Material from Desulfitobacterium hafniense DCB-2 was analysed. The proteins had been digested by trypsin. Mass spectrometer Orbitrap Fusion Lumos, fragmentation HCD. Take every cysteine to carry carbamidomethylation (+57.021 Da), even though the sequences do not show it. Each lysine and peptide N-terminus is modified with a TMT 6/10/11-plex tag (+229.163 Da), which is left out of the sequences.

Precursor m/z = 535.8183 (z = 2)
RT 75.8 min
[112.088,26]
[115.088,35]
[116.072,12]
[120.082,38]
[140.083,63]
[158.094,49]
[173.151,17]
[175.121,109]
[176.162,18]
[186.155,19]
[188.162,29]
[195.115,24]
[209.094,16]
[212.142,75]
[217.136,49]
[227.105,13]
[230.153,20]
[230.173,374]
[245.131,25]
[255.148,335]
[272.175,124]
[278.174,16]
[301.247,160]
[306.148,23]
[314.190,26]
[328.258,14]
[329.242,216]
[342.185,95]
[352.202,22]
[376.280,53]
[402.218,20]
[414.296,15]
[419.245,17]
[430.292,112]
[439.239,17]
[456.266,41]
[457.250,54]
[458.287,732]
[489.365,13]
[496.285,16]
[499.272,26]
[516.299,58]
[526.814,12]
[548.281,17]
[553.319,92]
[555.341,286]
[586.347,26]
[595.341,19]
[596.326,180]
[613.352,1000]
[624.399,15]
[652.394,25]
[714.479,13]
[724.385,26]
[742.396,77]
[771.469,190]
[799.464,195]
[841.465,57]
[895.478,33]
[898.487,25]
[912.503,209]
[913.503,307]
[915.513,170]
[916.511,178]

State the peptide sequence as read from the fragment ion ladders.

Precursor neutral mass is 1069.622 Da (m/z 535.8183, charge state 2+).

Stepping through the y ions from the C-terminus, beginning from water plus a proton (19.018):
y1 175.121: +156.103 = R
y2 272.175: +97.054 = P
y3 419.245: +147.070 = F
y4 516.299: +97.054 = P
y5 613.352: +97.053 = P
y6 742.396: +129.044 = E
Taking the last y ion from MH+ leaves 328.23 = V with the terminal +229.16

b ions in order from the N-terminus, measured from a proton (1.007):
b1 329.242: +328.235 = V with the terminal +229.16
b2 458.287: +129.045 = E
b3 555.341: +97.054 = P
b4 652.394: +97.053 = P
b5 799.464: +147.070 = F
From the final b ion to the whole peptide (MH+ minus water): 253.15 = a gap, perhaps P + R

The assignment is VEPPFPR, and calculation gives its mass as 1069.612 Da.

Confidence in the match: firm, 99%
Ion assignments: 175.121 is y1 | 272.175 is y2 | 419.245 is y3 | 516.299 is y4 | 613.352 is y5 | 742.396 is y6 | 329.242 is b1 | 458.287 is b2 | 555.341 is b3 | 652.394 is b4 | 799.464 is b5 | 158.094 is y1-NH3 | 255.148 is y2-NH3 | 402.218 is y3-NH3 | 499.272 is y4-NH3 | 596.326 is y5-NH3 | 724.385 is y6-H2O | 301.247 is a1 | 430.292 is a2 | 624.399 is a4 | 771.469 is a5 | 526.814 is prec-H2O^2 | 195.115 is internal PP | 209.094 is internal EP-H2O | 217.136 is internal PF-CO | 227.105 is internal EP | 245.131 is internal PF | 342.185 is internal PPF | 439.239 is internal PPFP | 112.088 is imm. R-NH3 | 120.082 is imm. F | 230.173 is intact tag